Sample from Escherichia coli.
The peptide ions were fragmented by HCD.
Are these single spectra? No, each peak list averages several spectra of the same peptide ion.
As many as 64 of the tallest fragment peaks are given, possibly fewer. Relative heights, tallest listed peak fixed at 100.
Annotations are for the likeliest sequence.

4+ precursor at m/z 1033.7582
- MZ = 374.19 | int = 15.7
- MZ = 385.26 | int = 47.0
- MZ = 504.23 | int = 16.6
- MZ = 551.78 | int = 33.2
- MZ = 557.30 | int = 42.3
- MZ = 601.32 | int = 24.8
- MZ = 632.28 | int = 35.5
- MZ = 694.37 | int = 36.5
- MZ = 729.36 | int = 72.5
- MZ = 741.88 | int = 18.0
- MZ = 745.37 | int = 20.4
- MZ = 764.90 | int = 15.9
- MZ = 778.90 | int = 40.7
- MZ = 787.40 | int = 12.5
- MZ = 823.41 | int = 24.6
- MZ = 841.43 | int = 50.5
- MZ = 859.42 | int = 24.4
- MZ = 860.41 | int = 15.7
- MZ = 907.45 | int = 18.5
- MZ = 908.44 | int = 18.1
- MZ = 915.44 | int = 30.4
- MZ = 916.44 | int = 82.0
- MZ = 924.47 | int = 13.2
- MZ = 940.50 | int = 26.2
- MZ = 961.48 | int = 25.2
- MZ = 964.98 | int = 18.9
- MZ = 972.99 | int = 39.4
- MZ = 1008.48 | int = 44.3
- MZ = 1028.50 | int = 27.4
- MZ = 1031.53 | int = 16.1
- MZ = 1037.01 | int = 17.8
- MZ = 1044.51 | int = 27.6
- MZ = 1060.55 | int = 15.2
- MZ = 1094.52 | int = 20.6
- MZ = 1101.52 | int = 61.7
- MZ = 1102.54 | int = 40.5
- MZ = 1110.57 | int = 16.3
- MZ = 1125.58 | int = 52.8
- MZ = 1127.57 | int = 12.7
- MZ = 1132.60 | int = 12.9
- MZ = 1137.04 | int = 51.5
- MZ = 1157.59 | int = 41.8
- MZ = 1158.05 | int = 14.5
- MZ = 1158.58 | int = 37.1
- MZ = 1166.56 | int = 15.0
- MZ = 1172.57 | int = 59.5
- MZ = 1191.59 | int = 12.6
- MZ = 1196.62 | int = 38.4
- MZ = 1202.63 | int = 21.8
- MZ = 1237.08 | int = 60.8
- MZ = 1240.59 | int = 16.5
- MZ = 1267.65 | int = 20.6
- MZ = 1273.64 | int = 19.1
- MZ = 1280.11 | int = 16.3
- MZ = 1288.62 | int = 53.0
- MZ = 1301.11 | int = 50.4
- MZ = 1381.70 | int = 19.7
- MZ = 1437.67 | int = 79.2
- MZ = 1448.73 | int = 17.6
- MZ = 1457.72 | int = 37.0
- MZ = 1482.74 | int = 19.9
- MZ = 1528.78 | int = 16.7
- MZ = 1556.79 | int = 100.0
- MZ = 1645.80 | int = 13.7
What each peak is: y3 = 385.26, y5 = 557.30, y6 = 694.37, y7 = 841.43, y8 = 940.50, y10 = 1125.58, y11 = 1196.62, y12 = 1267.65, y13 = 1381.70, y14 = 1482.74, y14++ = 741.88, y15 = 1645.80, y15++ = 823.41, y17++ = 916.44, y18++ = 972.99, y19++ = 1037.01, y21++ = 1166.56, y23++ = 1288.62, y23+++ = 859.42, b8 = 907.45, b9 = 1044.51, b10 = 1157.59, b12 = 1457.72, b12++ = 729.36, b13 = 1556.79, b13++ = 778.90, b16++ = 964.98, y19-NH3++ = 1028.50, y21-NH3++ = 1158.05, y23-NH3++ = 1280.11, a13 = 1528.78, internal-PFQM = 504.23, internal-PFQMQ = 632.28, internal-PFQMQI = 745.37, b8 isotope = 908.44, b10 isotope = 1158.58
Potential peptides:
  C(+39.99)LVPFGLHHIWNVPFQMQIGEYTNAAGQVFHGDIPR (confidence 0.99)
Mods: cyclised carbamidomethylation on C1 | Monoisotopic mass: 4131.0036 Da | Matched intensity: 60% | Bonds covered: 21 of 35 | Species: Escherichia coli